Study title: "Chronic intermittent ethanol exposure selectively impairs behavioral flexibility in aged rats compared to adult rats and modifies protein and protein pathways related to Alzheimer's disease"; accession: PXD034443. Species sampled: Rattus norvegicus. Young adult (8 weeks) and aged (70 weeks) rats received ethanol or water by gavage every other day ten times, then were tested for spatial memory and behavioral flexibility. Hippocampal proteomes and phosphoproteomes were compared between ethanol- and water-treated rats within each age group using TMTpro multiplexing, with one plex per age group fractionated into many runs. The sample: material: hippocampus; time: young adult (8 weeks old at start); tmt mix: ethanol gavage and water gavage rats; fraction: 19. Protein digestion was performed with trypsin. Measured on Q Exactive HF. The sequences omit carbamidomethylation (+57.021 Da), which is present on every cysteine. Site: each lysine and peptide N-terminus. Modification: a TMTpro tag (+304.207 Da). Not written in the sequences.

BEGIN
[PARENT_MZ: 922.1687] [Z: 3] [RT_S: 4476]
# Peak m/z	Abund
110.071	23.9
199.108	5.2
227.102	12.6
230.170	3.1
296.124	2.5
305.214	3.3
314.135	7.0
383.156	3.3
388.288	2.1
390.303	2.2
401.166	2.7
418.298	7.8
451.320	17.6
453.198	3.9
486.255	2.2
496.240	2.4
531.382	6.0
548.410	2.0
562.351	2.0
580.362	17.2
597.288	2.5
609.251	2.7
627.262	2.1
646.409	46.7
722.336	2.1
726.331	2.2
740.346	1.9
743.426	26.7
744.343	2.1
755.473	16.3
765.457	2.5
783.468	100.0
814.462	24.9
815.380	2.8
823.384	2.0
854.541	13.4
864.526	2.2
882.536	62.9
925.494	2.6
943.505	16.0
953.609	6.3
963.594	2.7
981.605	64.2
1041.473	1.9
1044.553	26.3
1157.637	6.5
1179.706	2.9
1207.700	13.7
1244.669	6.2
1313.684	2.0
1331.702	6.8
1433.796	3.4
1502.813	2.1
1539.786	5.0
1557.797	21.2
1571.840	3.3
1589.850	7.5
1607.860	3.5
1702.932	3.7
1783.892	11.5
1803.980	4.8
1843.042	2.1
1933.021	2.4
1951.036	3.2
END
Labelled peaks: 451.320 y1, 580.362 y2, 743.426 y3, 814.462 y4, 943.505 y5, 1044.553 y6, 1157.637 y7, 1244.669 y8, 1331.702 y9, 1557.797 y11, 1783.892 y13, 418.298 b1, 531.382 b2, 646.409 b3, 783.468 b4, 882.536 b5, 981.605 b6, 1207.700 b8, 1433.796 b10, 1607.860 b12, 1951.036 b15, 562.351 y2-H2O, 925.494 y5-H2O, 1313.684 y9-H2O, 1539.786 y11-H2O, 765.457 b4-H2O, 864.526 b5-H2O, 963.594 b6-H2O, 1502.813 b11-H2O, 1589.850 b12-H2O, 1702.932 b13-H2O, 1803.980 b14-H2O, 1933.021 b15-H2O, 390.303 a1, 755.473 a4, 854.541 a5, 953.609 a6, 1179.706 a8, 199.108 internal-PE-CO, 227.102 internal-PE, 296.124 internal-PES-H2O, 314.135 internal-PES, 401.166 internal-PESS, 453.198 internal-PEPE, 627.262 internal-PEPESS, 110.071 immonium H, 305.214 whole tag
Sequences that fit: {"IIDHVVPEPESSLTEAYEK": "99%"}
Mods: only the fixed ones
Monoisotopic mass: 2763.4828 Da
Intensity explained: 94%
Bonds covered: 16 of 18
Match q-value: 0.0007
Protein match: Dihydropyrimidinase-related protein 3 (Dpysl3, Q62952)
Species: Rattus norvegicus
Peptide ends: one end was not made by the enzyme